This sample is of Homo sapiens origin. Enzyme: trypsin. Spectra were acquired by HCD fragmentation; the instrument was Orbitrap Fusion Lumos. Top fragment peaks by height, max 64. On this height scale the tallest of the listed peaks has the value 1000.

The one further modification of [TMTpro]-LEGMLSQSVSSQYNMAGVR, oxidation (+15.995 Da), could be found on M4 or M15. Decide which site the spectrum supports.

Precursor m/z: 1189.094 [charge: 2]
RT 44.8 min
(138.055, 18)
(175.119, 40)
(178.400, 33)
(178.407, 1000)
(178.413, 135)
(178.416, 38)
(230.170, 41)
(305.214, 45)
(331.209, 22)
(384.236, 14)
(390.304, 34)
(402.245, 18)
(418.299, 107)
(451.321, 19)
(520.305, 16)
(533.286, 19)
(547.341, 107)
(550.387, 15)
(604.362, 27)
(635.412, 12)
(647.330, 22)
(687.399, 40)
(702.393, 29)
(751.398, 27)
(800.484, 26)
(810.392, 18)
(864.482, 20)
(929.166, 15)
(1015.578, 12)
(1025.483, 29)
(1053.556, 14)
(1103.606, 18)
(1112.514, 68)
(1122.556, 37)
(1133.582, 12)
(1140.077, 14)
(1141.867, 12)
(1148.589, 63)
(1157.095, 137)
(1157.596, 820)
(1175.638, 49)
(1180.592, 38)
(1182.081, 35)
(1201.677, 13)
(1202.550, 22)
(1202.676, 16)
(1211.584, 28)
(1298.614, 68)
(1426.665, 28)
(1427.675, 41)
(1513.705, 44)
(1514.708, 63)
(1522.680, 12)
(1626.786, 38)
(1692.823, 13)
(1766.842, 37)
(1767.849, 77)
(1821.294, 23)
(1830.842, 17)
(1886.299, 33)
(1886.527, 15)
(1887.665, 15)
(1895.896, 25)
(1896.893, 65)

It is on M4, making the peptide [TMTpro]-LEGM[Oxidation]LSQSVSSQYNMAGVR. The site that agrees with y(10) at 1112.514, y(12) at 1298.614 and y(14) at 1513.705 is M4 and not M15.

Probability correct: 0.99
Annotation:
mz,ion
175.119,y(1)
305.214,tag ion
331.209,y(3)
384.236,y(4)-H2O
390.304,a(1)
402.245,y(4)
418.299,b(1)
533.286,y(5)
547.341,b(2)
604.362,b(3)
647.330,y(6)
687.399,b(4)-CH4SO
751.398,b(4)
800.484,b(5)-CH4SO
810.392,y(7)
864.482,b(5)
1015.578,b(7)-CH4SO
1025.483,y(9)
1112.514,y(10)
1148.589,b(8)-H2O
1157.095,prec-CH4SO(2+)
1201.677,b(9)-CH4SO
1202.676,b(9)-CH4SO+i
1211.584,y(11)
1298.614,y(12)
1426.665,y(13)
1427.675,y(13)+i
1513.705,y(14)
1514.708,y(14)+i
1626.786,y(15)
1766.842,y(17)-CH4SO
1767.849,y(17)-CH4SO+i
1830.842,y(17)
1895.896,y(18)-CH4SO